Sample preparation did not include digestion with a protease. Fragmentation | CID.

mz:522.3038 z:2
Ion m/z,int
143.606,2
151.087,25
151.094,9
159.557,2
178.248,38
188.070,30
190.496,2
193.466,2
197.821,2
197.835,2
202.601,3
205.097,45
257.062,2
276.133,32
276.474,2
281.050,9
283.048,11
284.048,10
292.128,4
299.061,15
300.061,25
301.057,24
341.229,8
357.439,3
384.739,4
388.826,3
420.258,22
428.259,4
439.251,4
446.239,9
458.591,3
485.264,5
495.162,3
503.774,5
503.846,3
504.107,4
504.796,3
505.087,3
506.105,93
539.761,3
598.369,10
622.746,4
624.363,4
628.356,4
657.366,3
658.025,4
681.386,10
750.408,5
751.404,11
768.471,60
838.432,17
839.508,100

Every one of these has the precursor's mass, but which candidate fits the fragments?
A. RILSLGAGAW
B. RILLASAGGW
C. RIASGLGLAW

C - RIASGLGLAW. The number of matched b and y ions is 6 for A, 3 for B and 10 for C.

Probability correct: 0.99
Interpreted peaks:
205.097 y1+
276.133 y2+
446.239 y4+
341.229 b3+
428.259 b4+
598.369 b6+
768.471 b8+
384.739 b8++
839.508 b9+
420.258 b9++